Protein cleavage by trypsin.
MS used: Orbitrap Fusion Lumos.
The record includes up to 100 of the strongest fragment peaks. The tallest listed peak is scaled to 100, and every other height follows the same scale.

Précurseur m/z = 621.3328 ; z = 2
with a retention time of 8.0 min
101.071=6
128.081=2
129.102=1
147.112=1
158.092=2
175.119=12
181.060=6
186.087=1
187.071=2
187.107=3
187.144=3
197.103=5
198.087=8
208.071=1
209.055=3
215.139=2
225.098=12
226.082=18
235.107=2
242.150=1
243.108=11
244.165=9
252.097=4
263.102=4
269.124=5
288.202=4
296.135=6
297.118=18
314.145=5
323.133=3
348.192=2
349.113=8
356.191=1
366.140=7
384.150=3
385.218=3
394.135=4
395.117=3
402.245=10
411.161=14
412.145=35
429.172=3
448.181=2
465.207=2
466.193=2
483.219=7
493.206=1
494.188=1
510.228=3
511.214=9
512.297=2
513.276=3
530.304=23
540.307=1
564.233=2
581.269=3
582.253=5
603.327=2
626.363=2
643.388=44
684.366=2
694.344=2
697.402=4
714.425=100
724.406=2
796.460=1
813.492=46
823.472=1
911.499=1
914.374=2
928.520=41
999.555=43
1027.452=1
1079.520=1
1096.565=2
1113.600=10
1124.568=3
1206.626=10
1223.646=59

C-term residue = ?
R, arginine.

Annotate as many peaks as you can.
175.119 [y1 +R] | 288.202 [y2 +L] | 402.245 [y3 +N] | 530.304 [y4 +Q] | 643.388 [y5 +L] | 714.425 [y6 +A] | 813.492 [y7 +V] | 928.520 [y8 +D] | 999.555 [y9 +A] | 1113.600 [y10 +N] | 243.108 [b2 +QN] | 314.145 [b3 +A] | 429.172 [b4 +D] | 158.092 [y1-17] | 385.218 [y3-17] | 513.276 [y4-17] | 626.363 [y5-17] | 697.402 [y6-17] | 796.460 [y7-17] | 911.499 [y8-17] | 1096.565 [y10-17] | 225.098 [b2-18] | 226.082 [b2-17] | 296.135 [b3-18] | 297.118 [b3-17] | 411.161 [b4-18] | 412.145 [b4-17] | 510.228 [b5-18] | 511.214 [b5-17] | 581.269 [b6-18] | 582.253 [b6-17] | 694.344 [b7-18] | 101.071 [a1] | 186.087 [NA internal] | 187.071 [AD internal] | 242.150 [LQ internal] | 356.191 [LQN internal]

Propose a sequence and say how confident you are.
#1 QNADVALQNLR, secure